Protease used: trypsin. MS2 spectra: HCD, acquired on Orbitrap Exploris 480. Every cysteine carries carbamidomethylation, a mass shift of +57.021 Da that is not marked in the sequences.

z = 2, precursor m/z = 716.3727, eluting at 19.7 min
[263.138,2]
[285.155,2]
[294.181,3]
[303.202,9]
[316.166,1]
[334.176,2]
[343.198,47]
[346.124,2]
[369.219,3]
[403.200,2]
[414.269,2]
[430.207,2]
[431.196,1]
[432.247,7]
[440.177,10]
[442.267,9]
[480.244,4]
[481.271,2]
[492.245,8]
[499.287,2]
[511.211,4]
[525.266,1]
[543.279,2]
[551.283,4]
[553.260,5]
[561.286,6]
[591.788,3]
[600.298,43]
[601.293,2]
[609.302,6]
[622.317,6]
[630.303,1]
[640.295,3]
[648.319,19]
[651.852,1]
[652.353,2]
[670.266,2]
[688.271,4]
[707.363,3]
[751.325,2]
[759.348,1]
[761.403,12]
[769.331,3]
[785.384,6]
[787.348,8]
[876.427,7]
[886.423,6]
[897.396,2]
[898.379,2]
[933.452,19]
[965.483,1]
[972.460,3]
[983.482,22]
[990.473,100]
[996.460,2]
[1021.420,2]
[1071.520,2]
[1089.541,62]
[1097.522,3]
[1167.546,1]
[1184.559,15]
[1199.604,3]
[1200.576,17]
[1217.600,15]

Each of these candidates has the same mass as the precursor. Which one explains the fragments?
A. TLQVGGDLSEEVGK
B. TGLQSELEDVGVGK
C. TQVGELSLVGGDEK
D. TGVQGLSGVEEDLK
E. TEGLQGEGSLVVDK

A - TLQVGGDLSEEVGK.

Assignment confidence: 99%
Fragment annotation: [(285.155, "int. QVG"), (303.202, "y3"), (343.198, "b3"), (346.124, "int. SEE"), (414.269, "a4"), (430.207, "y8-NH3++"), (432.247, "y4"), (442.267, "b4"), (499.287, "b5"), (543.279, "y5-H2O"), (561.286, "y5"), (600.298, "y12-H2O++"), (609.302, "y12++"), (630.303, "y6-H2O"), (648.319, "y6"), (707.363, "prec-H2O++"), (761.403, "y7"), (876.427, "y8"), (933.452, "y9"), (972.460, "y10-H2O"), (990.473, "y10"), (1089.541, "y11"), (1200.576, "y12-NH3"), (1217.600, "y12")]